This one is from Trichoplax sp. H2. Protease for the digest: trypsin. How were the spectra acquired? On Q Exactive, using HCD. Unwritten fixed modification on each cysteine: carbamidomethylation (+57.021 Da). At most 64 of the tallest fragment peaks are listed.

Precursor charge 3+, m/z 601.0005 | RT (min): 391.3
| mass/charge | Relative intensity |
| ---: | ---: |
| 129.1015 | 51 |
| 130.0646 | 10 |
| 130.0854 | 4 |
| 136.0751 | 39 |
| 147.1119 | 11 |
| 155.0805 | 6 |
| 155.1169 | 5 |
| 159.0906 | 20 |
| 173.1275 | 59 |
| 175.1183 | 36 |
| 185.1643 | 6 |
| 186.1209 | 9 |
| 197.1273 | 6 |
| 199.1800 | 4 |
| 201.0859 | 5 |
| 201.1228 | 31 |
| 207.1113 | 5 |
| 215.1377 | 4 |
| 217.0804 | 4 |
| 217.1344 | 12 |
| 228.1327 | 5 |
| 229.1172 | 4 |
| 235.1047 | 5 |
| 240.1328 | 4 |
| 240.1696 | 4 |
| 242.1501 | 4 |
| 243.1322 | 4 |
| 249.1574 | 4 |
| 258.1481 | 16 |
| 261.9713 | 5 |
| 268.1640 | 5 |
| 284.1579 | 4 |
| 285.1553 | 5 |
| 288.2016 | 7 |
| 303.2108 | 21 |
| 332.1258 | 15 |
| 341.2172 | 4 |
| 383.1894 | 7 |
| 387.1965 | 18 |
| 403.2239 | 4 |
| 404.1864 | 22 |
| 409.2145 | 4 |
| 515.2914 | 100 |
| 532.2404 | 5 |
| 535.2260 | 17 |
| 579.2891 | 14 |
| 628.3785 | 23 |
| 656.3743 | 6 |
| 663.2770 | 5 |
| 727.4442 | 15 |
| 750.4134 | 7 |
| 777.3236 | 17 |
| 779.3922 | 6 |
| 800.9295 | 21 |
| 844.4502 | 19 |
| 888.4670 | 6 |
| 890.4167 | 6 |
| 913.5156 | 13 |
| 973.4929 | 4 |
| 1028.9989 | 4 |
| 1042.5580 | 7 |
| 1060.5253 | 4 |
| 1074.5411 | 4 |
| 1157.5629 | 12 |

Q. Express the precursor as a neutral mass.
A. 1799.980 Da, from (m/z − 1.00728) × 3.

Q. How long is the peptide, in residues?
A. It has 15 residues.

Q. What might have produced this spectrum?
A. LSTSELKEWVIPDRK (confidence 0.99)

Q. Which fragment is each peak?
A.
129.10: y1-H2O+
130.09: y1-NH3+
147.11: y1+
159.09: imm. W
173.13: a2+
201.12: b2+
215.14: internal EL-CO
217.08: internal SE
243.13: internal EL
258.15: y4++
284.16: b3-H2O+
303.21: y2+
515.29: y4+
628.38: y5+
727.44: y6+
750.41: y12++
800.93: y13++
844.45: y14++
888.47: b8+
913.52: y7+
1042.56: y8+
1074.54: b9+

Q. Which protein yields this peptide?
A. Reticulocalbin-3 (TRIADDRAFT_37183, B3RNM3, Trichoplax adhaerens), residues 254 to 268.

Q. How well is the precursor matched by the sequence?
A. The theoretical m/z is 601.0000, which gives an error of +0.8 ppm.